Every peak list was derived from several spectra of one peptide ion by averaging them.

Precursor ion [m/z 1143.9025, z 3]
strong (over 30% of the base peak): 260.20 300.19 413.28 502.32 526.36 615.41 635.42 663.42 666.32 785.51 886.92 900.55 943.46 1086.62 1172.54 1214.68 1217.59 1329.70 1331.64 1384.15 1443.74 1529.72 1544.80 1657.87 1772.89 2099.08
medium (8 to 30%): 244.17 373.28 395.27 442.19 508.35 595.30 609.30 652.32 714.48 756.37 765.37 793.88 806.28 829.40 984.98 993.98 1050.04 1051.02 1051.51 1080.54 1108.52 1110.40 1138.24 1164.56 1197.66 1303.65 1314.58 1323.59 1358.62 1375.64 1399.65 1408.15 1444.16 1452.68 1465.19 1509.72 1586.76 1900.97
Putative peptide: SIVLLHPC[+57.0215]C[+57.0215]HNPTGADLTNDQWDAVIEILK
Estimated confidence: 99%
Modified residues: carbamidomethylation on C8 and carbamidomethylation on C9
Monoisotopic mass: 3428.6857 Da
From protein: Aromatic-amino-acid aminotransferase (tyrB, P04693)
Taxon: Escherichia coli
Residues whose order the peaks leave open: S1-V3, P7-C9, P12-T13, L29-K30
Explained peaks:
* 260.20 = y2
* 300.19 = b3
* 373.28 = y3
* 395.27 = b4-18
* 413.28 = b4
* 442.19 = int. PTGAD
* 502.32 = y4
* 508.35 = b5-18
* 526.36 = b5
* 609.30 = b10^2+
* 615.41 = y5
* 635.42 = a6
* 663.42 = b6
* 666.32 = b11^2+
* 714.48 = y6
* 756.37 = b13-18^2+
* 765.37 = b13^2+
* 785.51 = y7
* 793.88 = b14^2+
* 829.40 = b15^2+
* 886.92 = b16^2+
* 900.55 = y8
* 943.46 = b17^2+
* 984.98 = b18-18^2+
* 993.98 = b18^2+
* 1050.04 = y19^2+
* 1080.54 = b9
* 1086.62 = y9
* 1108.52 = b20^2+
* 1172.54 = b21^2+
* 1197.66 = y10-17
* 1214.68 = y10
* 1217.59 = b10
* 1303.65 = a11
* 1329.70 = y11
* 1331.64 = b11
* 1358.62 = b24^2+
* 1375.64 = y24-17^2+
* 1384.15 = y24^2+
* 1399.65 = b25-17^2+
* 1408.15 = b25^2+
* 1443.74 = y12
* 1444.16 = y25-17^2+
* 1452.68 = y25^2+
* 1529.72 = b13
* 1544.80 = y13
* 1586.76 = b14
* 1657.87 = y14
* 1900.97 = y17
* 2099.08 = y19

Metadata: The sample comes from Escherichia coli. The spectra were recorded with HCD fragmentation.